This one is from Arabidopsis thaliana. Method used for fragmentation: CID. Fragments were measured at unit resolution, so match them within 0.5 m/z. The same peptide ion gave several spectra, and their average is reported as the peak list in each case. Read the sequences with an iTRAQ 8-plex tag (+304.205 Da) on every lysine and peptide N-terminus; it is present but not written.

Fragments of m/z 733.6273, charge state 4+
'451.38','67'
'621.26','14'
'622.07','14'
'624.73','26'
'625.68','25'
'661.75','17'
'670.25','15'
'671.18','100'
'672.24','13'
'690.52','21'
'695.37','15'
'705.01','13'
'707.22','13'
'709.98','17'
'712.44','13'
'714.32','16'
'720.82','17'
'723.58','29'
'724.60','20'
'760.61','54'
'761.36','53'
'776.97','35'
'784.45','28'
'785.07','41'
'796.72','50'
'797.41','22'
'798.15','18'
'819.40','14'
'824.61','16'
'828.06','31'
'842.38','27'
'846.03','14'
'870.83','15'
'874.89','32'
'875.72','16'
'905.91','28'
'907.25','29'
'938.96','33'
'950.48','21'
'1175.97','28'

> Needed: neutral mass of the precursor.
2930.480 Da; that is (m/z − 1.00728) times 4.

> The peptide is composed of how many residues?
Its length is 22 residues.

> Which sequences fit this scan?
DGFVM(ox)GEGAGVLVMESLEHAMK [99%]

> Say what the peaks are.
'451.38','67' [y1]
'621.26','14' [?]
'622.07','14' [?]
'624.73','26' [?]
'625.68','25' [?]
'661.75','17' [?]
'670.25','15' [?]
'671.18','100' [b11(2+)]
'672.24','13' [?]
'690.52','21' [y9(2+)]
'695.37','15' [?]
'705.01','13' [?]
'707.22','13' [?]
'709.98','17' [?]
'712.44','13' [?]
'714.32','16' [?]
'720.82','17' [?]
'723.58','29' [b4]
'724.60','20' [?]
'760.61','54' [?]
'761.36','53' [?]
'776.97','35' [b13(2+)]
'784.45','28' [?]
'785.07','41' [?]
'796.72','50' [y11(2+)]
'797.41','22' [?]
'798.15','18' [?]
'819.40','14' [y20(3+)]
'824.61','16' [?]
'828.06','31' [?]
'842.38','27' [?]
'846.03','14' [y12(2+)]
'870.83','15' [?]
'874.89','32' [y13(2+)]
'875.72','16' [?]
'905.91','28' [?]
'907.25','29' [b15(2+)]
'938.96','33' [y15(2+)]
'950.48','21' [b16(2+)]
'1175.97','28' [b20(2+)]